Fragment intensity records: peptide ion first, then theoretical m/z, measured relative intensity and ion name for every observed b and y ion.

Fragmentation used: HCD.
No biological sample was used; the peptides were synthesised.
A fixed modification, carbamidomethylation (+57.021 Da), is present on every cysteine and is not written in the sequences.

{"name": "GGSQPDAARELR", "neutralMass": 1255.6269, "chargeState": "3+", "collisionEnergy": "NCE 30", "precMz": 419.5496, "msms": [[115.05, 40, "b2+"], [175.12, 50, "y1+"], [202.08, 30, "b3+"], [288.20, 40, "y2+"], [322.70, 10, "y5++"], [358.21, 280, "y6++"], [415.73, 50, "y7++"], [464.25, 1000, "y8++"], [528.28, 60, "y9++"], [571.80, 80, "y10++"]]}

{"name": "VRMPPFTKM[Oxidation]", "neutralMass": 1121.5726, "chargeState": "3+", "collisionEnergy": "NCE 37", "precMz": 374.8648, "msms": [[166.05, 170, "y1+"], [194.11, 110, "b3++"], [242.64, 20, "b4++"], [256.18, 1000, "b2+"], [294.15, 260, "y2+"], [387.22, 940, "b3+"], [395.20, 170, "y3+"], [479.27, 10, "b8++"], [484.27, 40, "b4+"], [542.26, 60, "y4+"], [639.32, 40, "y5+"]]}

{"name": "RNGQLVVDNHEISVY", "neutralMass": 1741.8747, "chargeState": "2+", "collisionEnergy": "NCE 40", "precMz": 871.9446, "msms": [[182.08, 30, "y1+"], [271.15, 30, "b2+"], [281.15, 20, "y2+"], [328.17, 20, "b3+"], [384.23, 10, "b7++"], [456.23, 80, "b4+"], [567.29, 290, "b10++"], [569.32, 160, "b5+"], [631.82, 260, "b11++"], [668.38, 260, "b6+"], [688.36, 10, "b12++"], [731.87, 20, "b13++"], [767.45, 180, "b7+"], [882.48, 690, "b8+"], [996.52, 1000, "b9+"], [1133.58, 40, "b10+"], [1262.62, 10, "b11+"]]}

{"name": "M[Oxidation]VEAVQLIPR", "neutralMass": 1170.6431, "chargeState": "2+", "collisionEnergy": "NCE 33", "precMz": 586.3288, "msms": [[175.12, 90, "y1+"], [247.11, 260, "b2+"], [272.17, 410, "y2+"], [376.15, 240, "b3+"], [385.26, 130, "y3+"], [447.19, 140, "b4+"], [498.34, 150, "y4+"], [546.26, 40, "b5+"], [626.40, 370, "y5+"], [674.32, 30, "b6+"], [725.47, 290, "y6+"], [787.40, 30, "b7+"], [796.50, 500, "y7+"], [925.55, 1000, "y8+"], [1024.61, 130, "y9+"]]}

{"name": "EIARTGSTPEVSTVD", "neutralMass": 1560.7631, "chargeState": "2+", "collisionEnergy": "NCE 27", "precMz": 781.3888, "msms": [[233.11, 440, "y2+"], [243.13, 80, "b2+"], [334.16, 110, "y3+"], [421.19, 190, "y4+"], [470.27, 60, "b4+"], [520.26, 60, "y5+"], [521.76, 540, "b10++"], [571.30, 1000, "b11++"], [614.81, 100, "b12++"], [628.34, 60, "b6+"], [665.34, 50, "b13++"], [714.87, 40, "b14++"], [715.37, 130, "b7+"], [746.36, 300, "y7+"], [816.42, 850, "b8+"], [847.40, 40, "y8+"], [1042.52, 640, "b10+"], [1141.58, 700, "b11+"], [1228.62, 290, "b12+"], [1248.61, 30, "y12+"], [1319.64, 40, "y13+"], [1329.66, 250, "b13+"]]}

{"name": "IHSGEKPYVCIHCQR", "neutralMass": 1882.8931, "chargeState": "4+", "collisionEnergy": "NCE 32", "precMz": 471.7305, "msms": [[175.12, 100, "y1+"], [232.11, 20, "y3++"], [251.15, 630, "b2+"], [300.64, 200, "y4++"], [303.18, 90, "y2+"], [338.18, 80, "b3+"], [357.18, 50, "y5++"], [375.20, 20, "b7++"], [391.19, 10, "b10+++"], [395.20, 30, "b4+"], [411.53, 620, "y9+++"], [437.19, 310, "y6++"], [454.23, 60, "y10+++"], [456.73, 10, "b8++"], [463.21, 590, "y3+"], [486.73, 470, "y7++"], [516.25, 100, "y12+++"], [524.25, 120, "b5+"], [545.26, 700, "y13+++"], [568.26, 480, "y8++"], [586.28, 40, "b10++"], [590.94, 200, "y14+++"], [600.27, 630, "y4+"], [616.79, 1000, "y9++"], [652.34, 40, "b6+"], [680.83, 70, "y10++"], [713.35, 220, "y5+"], [773.87, 40, "y12++"], [817.38, 40, "y13++"], [873.38, 360, "y6+"], [972.45, 180, "y7+"], [1135.51, 40, "y8+"], [1171.56, 10, "b10+"], [1232.57, 50, "y9+"]]}

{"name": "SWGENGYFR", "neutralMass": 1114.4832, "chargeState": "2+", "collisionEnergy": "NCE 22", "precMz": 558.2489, "msms": [[175.12, 30, "y1+"], [274.12, 590, "b2+"], [322.19, 50, "y2+"], [331.14, 40, "b3+"], [421.69, 10, "y7++"], [460.18, 40, "b4+"], [485.25, 20, "y3+"], [514.73, 90, "y8++"], [542.27, 80, "y4+"], [574.23, 20, "b5+"], [656.32, 130, "y5+"], [785.36, 70, "y6+"], [842.38, 1000, "y7+"]]}

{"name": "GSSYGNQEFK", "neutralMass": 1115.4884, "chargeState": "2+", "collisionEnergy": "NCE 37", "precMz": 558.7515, "msms": [[145.06, 180, "b2+"], [147.11, 260, "y1+"], [232.09, 30, "b3+"], [294.18, 490, "y2+"], [423.22, 150, "y3+"], [443.21, 40, "y7++"], [551.28, 100, "y4+"], [665.33, 180, "y5+"], [694.28, 10, "b7+"], [722.35, 1000, "y6+"], [885.41, 210, "y7+"], [972.44, 100, "y8+"]]}

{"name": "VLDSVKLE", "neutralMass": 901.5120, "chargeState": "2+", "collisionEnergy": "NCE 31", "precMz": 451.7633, "msms": [[148.06, 100, "y1+"], [213.16, 400, "b2+"], [261.14, 120, "y2+"], [328.19, 50, "b3+"], [389.24, 810, "y3+"], [415.22, 90, "b4+"], [488.31, 150, "y4+"], [575.34, 310, "y5+"], [690.37, 1000, "y6+"], [803.45, 350, "y7+"]]}

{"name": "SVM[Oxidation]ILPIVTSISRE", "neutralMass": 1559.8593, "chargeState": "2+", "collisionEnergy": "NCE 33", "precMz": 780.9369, "msms": [[148.06, 20, "y1+"], [334.14, 110, "b3+"], [391.19, 20, "y3+"], [447.23, 260, "b4+"], [501.28, 30, "y9++"], [504.28, 10, "y4+"], [560.31, 30, "b5+"], [591.31, 30, "y5+"], [692.36, 70, "y6+"], [791.43, 70, "y7+"], [904.51, 40, "y8+"], [1001.56, 1000, "y9+"], [1114.65, 110, "y10+"]]}

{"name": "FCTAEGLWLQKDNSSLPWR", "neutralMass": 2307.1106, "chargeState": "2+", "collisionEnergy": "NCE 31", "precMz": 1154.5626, "msms": [[175.12, 214, "y1+"], [308.11, 214, "b2+"], [409.15, 143, "b3+"], [458.25, 786, "y3+"], [571.34, 143, "y4+"], [609.23, 71, "b5+"], [658.37, 143, "y5+"], [745.40, 71, "y6+"], [765.40, 214, "y12++"], [779.34, 214, "b7+"], [821.94, 143, "y13++"], [850.45, 357, "y14++"], [859.44, 571, "y7+"], [914.97, 143, "y15++"], [950.49, 214, "y16++"], [965.42, 214, "b8+"], [974.47, 500, "y8+"], [1001.01, 500, "y17++"], [1078.50, 143, "b9+"], [1081.03, 214, "y18++"], [1102.56, 643, "y9+"], [1230.62, 929, "y10+"], [1343.71, 929, "y11+"], [1449.68, 143, "b12+"], [1529.79, 1000, "y12+"], [1642.87, 143, "y13+"], [1699.89, 571, "y14+"], [1828.93, 143, "y15+"], [1899.97, 71, "y16+"]]}

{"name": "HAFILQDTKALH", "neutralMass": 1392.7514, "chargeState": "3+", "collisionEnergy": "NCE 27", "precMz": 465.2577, "msms": [[156.08, 680, "y1+"], [209.10, 620, "b2+"], [269.16, 100, "y2+"], [285.17, 550, "y5++"], [291.67, 100, "b5++"], [340.20, 210, "y3+"], [342.69, 160, "y6++"], [356.17, 340, "b3+"], [463.26, 210, "y8++"], [468.29, 170, "y4+"], [469.26, 1000, "b4+"], [519.80, 110, "y9++"], [563.31, 160, "b10++"], [569.34, 200, "y5+"], [582.34, 480, "b5+"], [593.33, 240, "y10++"], [619.85, 140, "b11++"], [628.85, 210, "y11++"], [684.37, 450, "y6+"], [812.43, 200, "y7+"], [825.43, 210, "b7+"], [925.51, 190, "y8+"]]}

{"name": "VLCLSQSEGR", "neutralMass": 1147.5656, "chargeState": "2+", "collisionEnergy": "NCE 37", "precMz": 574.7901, "msms": [[175.12, 110, "y1+"], [213.16, 230, "b2+"], [232.14, 170, "y2+"], [373.19, 180, "b3+"], [448.22, 170, "y4+"], [468.71, 20, "y8++"], [576.27, 180, "y5+"], [663.31, 1000, "y6+"], [776.39, 610, "y7+"], [936.42, 940, "y8+"], [1049.50, 80, "y9+"]]}